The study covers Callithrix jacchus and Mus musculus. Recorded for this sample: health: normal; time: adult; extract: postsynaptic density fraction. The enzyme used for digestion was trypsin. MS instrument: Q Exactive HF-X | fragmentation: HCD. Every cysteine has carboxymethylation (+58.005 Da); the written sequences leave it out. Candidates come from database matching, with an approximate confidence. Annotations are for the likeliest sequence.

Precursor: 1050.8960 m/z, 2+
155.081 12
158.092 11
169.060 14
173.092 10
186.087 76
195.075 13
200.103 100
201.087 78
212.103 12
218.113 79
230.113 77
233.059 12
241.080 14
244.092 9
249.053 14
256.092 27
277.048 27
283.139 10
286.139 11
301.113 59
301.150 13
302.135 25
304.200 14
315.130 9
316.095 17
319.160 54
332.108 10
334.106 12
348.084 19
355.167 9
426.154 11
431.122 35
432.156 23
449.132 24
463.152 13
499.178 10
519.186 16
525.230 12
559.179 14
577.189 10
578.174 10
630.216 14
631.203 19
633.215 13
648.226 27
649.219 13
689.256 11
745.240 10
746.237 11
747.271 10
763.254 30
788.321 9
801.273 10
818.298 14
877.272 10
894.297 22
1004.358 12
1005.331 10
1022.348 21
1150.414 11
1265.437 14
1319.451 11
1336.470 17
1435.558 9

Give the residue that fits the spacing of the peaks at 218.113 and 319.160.
The residue matching the gap of 101.047 is threonine (T), residue mass 101.048.

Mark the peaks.
155.081 int. AT-18; 158.092 a(2); 169.060 b(2)-17; 173.092 int. AT; 186.087 b(2); 200.103 y(2)-18; 201.087 y(2)-17; 212.103 int. TQ-18; 218.113 y(2); 230.113 int. TQ; 233.059 int. CA; 244.092 int. QD; 249.053 int. DC-28; 277.048 int. DC; 286.139 int. DAV; 301.113 b(3); 301.150 y(3)-18; 302.135 y(3)-17; 315.130 int. QDA; 316.095 int. DMS-18; 319.160 y(3); 332.108 int. SED; 334.106 int. DMS; 348.084 int. DCA; 432.156 b(4); 449.132 int. DCAT; 519.186 b(5); 630.216 b(6)-18; 631.203 b(6)-17; 648.226 b(6); 649.219 y(6)-17; 745.240 b(7)-18; 746.237 b(7)-17; 763.254 b(7); 877.272 b(8)-17; 894.297 b(8); 1005.331 b(9)-17; 1022.348 b(9); 1150.414 b(10); 1265.437 b(11); 1319.451 b(12)-17; 1336.470 b(12); 1435.558 b(13)

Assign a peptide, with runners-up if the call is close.
- NADMSEDMQQDAVDCATQA (99%)

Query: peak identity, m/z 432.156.
Ion b(4) is the peak at m/z 432.156: the first 4 residues (NADM), charge 1+.

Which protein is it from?
Dynein light chain 2, cytoplasmic (Dynll2, Q9D0M5, Mus musculus), residues 10 to 28.

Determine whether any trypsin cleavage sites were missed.
None present.

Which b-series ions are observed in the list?
b2, b3, b4, b5, b6, b7, b8, b9, b10, b11, b12 and b13.